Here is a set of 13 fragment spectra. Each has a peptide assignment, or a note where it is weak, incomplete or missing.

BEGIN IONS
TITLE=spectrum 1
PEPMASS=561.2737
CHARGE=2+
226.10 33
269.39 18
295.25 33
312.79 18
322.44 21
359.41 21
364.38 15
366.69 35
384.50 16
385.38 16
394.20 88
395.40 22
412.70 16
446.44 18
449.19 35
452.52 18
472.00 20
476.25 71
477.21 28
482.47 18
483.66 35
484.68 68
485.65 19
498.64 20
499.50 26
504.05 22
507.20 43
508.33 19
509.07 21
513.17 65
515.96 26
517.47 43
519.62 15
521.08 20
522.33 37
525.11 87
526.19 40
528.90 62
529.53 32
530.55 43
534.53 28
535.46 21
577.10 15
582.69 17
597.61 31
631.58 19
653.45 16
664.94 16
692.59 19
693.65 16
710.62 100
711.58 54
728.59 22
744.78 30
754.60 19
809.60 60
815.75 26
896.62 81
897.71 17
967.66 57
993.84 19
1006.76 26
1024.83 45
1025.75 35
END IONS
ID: PKWLS(+79.97)PSAR (prob. 80%); or something else (prob. 20%)
Ions assigned:
y6 710.62
y7 896.62
y6+i 711.58
y8 1024.83
y7^2 449.19
y8+i 1025.75
y5 597.61
y5-98 499.50
y8-18 1006.76
b5 692.59
y7+i 897.71
a3 384.50

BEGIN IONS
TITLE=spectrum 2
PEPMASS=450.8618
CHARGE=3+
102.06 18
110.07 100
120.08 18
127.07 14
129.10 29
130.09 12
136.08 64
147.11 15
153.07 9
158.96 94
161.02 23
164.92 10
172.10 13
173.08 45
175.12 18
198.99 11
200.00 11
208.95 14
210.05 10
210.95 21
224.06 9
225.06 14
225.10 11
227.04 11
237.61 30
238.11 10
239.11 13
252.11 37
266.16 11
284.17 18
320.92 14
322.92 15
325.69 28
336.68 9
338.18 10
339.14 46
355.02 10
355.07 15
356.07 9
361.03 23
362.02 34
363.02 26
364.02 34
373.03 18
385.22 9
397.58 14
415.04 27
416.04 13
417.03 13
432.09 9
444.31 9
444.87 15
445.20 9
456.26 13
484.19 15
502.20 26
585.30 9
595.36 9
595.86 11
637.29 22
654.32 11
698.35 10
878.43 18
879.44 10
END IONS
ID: none found

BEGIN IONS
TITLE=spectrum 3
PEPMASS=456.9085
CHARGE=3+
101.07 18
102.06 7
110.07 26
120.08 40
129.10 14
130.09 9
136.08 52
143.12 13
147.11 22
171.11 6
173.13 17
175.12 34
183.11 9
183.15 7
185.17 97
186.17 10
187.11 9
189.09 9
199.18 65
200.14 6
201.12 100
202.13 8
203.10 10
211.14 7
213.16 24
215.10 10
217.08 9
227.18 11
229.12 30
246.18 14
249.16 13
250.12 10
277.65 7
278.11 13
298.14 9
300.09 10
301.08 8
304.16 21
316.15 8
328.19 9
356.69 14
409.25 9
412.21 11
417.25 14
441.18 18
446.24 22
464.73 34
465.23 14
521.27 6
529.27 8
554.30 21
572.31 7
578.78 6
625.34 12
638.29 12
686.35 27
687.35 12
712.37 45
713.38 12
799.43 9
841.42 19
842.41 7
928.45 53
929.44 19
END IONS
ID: no peptide assigned

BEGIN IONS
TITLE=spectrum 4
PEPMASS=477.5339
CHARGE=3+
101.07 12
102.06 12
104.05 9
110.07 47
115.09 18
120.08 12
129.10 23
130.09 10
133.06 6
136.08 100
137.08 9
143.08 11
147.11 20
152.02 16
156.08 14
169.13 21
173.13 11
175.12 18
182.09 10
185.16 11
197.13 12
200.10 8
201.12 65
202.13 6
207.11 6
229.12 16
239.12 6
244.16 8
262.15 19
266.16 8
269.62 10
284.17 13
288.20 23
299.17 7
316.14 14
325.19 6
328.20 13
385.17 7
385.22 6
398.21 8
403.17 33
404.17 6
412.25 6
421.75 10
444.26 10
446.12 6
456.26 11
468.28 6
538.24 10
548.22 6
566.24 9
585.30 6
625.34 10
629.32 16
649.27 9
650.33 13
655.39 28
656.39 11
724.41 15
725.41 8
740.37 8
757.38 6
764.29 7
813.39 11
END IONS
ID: no reliable match

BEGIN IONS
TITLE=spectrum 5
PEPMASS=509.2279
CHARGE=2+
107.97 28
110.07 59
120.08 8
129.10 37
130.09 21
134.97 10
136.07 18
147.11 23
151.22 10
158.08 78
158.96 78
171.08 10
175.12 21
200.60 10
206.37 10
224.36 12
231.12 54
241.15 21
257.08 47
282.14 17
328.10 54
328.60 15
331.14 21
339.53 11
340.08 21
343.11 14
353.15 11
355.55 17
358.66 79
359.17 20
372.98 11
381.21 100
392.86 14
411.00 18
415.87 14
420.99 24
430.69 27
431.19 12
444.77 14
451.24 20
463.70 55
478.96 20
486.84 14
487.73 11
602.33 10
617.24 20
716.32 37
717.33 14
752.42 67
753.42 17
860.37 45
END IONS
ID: unknown

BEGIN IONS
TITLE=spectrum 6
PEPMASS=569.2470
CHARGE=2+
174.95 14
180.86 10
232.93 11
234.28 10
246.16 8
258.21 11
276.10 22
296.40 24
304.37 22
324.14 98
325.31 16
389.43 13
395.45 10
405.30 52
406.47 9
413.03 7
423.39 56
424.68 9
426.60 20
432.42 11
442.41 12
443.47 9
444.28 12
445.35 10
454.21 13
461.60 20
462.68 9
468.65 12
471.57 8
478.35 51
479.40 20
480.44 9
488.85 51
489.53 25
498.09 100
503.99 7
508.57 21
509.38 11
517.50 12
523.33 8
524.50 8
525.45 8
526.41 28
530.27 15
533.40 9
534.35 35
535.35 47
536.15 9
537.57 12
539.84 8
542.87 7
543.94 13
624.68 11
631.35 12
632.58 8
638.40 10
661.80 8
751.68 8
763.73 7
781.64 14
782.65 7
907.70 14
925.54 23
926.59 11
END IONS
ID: RS(+79.97)HAAETER selected as M+1 (prob. 95%)
Ions assigned:
b2 324.14
y3 405.30
y4 534.35
y2 304.37
b3-17 444.28
y3+i 406.47

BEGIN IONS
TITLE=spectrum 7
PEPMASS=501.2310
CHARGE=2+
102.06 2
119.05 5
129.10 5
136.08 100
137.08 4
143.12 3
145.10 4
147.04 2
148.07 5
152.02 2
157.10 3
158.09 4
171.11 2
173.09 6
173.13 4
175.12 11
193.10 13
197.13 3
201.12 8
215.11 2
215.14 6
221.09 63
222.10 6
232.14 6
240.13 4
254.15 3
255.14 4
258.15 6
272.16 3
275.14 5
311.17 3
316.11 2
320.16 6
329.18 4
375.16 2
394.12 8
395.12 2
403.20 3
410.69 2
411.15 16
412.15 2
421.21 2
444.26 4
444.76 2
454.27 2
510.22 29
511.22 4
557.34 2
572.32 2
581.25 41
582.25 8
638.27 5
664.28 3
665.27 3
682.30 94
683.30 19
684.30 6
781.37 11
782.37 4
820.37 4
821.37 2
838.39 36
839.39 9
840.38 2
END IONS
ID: RYTAT(+79.97)AAAP (prob. 80%); or RYT(+79.97)ATAAAP (prob. 10%)
The site of the modification is ambiguous.
Ions assigned, taking the likeliest candidate:
imm(Y) 136.08
y7 682.30
y6 581.25
y5 510.22
y7+i 683.30
y6+i 582.25
b2 320.16
y3 258.15
a1 129.10
y3-18 240.13
y5+i 511.22
y4 329.18
y4-18 311.17
b3-18 403.20
y7-18 664.28
b3 421.21

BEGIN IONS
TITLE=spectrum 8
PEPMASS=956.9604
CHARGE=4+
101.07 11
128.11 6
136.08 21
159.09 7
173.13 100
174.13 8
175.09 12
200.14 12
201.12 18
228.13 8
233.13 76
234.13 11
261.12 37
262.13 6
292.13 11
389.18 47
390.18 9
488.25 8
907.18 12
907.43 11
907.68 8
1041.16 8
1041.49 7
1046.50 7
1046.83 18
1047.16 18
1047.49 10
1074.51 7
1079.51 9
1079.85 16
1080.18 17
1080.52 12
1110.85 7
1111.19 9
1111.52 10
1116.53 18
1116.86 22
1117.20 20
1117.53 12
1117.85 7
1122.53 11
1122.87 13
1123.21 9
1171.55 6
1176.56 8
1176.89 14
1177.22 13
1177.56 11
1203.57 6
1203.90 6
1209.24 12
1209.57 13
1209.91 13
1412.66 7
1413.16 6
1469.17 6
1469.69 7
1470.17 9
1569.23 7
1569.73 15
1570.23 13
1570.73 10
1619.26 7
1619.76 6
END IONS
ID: unassigned

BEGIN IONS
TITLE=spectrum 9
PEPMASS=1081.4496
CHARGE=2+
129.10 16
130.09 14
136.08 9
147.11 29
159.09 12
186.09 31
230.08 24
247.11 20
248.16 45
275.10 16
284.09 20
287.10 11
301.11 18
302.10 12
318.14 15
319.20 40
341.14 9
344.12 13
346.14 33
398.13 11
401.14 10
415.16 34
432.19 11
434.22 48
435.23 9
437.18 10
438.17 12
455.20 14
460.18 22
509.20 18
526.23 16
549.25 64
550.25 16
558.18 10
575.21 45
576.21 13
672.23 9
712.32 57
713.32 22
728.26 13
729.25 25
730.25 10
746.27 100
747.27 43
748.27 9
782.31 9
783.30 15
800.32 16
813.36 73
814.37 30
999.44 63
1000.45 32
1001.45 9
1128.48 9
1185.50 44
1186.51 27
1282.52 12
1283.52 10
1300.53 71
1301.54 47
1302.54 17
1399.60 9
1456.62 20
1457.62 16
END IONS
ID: unassigned

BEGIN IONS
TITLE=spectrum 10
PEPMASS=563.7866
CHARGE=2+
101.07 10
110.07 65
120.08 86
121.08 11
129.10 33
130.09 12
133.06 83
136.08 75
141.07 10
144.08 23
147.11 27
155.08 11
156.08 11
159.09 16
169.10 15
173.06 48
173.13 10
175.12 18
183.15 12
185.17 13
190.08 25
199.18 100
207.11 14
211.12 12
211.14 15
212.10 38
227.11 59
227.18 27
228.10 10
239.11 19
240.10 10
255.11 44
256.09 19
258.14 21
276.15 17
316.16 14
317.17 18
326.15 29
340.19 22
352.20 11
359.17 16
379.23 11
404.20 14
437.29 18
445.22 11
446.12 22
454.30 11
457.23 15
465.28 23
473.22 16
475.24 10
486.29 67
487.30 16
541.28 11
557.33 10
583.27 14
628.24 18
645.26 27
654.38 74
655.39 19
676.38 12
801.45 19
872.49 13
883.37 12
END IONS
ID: none found

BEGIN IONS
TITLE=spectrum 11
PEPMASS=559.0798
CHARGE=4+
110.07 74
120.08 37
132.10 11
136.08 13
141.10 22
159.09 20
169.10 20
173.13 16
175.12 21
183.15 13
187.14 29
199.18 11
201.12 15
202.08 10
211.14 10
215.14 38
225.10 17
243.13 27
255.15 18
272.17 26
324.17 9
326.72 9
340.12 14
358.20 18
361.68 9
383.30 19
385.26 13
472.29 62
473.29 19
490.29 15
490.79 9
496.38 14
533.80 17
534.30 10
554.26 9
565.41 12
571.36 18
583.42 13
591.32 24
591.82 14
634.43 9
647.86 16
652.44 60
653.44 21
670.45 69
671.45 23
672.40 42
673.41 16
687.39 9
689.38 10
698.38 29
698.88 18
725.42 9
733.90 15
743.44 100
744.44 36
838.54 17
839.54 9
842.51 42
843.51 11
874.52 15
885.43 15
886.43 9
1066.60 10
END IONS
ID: none found

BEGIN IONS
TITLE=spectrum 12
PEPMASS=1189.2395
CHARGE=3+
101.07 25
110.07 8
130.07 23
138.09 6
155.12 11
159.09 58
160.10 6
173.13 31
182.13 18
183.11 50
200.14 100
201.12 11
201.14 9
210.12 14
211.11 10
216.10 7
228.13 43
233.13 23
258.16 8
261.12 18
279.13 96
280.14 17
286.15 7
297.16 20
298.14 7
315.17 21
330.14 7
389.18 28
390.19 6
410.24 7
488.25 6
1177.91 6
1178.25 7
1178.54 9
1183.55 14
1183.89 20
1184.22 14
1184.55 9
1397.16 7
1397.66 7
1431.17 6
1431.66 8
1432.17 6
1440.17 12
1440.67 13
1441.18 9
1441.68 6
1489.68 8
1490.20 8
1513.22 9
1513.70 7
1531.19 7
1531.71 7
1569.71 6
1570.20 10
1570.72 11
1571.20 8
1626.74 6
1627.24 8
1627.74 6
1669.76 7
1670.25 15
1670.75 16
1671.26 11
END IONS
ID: no reliable match

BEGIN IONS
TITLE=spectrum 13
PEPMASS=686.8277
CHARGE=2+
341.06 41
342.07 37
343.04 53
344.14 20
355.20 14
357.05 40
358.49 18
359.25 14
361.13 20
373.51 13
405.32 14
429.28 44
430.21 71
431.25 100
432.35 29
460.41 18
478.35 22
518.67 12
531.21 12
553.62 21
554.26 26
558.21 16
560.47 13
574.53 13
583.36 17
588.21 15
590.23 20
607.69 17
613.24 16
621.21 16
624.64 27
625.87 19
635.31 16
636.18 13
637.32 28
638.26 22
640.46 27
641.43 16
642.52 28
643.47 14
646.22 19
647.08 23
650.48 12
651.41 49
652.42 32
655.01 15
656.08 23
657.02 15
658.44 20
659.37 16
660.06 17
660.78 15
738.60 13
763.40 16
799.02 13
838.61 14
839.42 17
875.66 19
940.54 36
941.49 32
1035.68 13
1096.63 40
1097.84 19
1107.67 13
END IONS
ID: no peptide assigned

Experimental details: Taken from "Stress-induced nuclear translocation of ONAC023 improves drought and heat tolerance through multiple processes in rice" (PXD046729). The sample analysed here came from Oryza sativa. Spectra from LTQ Orbitrap Velos. Fragment tolerance: 0.5 m/z.